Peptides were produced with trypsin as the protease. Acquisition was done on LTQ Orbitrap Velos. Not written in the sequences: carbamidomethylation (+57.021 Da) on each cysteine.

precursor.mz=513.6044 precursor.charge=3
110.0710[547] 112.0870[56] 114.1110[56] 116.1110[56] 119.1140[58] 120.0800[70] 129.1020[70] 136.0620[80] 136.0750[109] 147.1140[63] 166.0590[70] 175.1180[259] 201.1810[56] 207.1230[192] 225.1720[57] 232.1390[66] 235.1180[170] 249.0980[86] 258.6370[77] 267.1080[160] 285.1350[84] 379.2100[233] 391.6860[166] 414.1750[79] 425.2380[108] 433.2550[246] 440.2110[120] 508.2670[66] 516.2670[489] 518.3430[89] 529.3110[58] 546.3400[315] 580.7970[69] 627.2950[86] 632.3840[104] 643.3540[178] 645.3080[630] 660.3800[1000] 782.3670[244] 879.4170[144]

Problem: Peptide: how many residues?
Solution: The peptide has 12 residues.

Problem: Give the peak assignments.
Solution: 110.07 imm. H | 112.09 imm. R-NH3 | 120.08 imm. F | 136.08 imm. Y | 175.12 y1 | 207.12 int(PH-CO) | 232.14 y2 | 235.12 int(PH) | 249.10 int(HE-H2O) | 258.64 y4++ | 267.11 int(HE) | 285.14 int(HF) | 379.21 y3 | 391.69 y6++ | 414.18 int(EHF) | 433.26 b3 | 440.21 y7++ | 516.27 y4 | 518.34 a4 | 529.31 b4-NH3 | 546.34 b4 | 580.80 b9++ | 627.30 y5-H2O | 632.38 a5 | 643.35 b5-NH3 | 645.31 y5 | 660.38 b5 | 782.37 y6 | 879.42 y7

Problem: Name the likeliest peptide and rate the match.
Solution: RLYLNPHEHFGR (99%)